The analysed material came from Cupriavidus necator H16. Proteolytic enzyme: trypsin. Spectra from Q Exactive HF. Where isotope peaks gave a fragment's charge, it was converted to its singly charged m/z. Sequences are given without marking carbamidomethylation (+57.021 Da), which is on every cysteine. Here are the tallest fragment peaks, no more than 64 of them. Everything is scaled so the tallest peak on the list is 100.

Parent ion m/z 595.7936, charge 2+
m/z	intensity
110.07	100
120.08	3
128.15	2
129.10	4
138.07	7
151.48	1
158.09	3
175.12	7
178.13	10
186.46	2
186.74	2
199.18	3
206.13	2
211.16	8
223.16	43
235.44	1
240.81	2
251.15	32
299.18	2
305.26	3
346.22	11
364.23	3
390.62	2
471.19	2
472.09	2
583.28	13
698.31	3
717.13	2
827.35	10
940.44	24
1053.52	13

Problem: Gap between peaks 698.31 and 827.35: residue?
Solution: Gap: 129.04 | Match: glutamate (E) | Residue mass: 129.04

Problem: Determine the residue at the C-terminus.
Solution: Arginine, R.

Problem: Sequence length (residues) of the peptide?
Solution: 10 residues long.

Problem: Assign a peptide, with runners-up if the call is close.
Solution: HLIEDSFSSR [99%]

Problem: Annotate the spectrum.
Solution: immonium H (110.07), immonium F (120.08), y1-17 (158.09), y1 (175.12), a2 (223.16), b2 (251.15), b3-18 (346.22), b3 (364.23), y5 (583.28), y6 (698.31), y7 (827.35), y8 (940.44), y9 (1053.52)

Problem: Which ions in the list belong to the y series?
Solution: y1, y5, y6, y7, y8 and y9.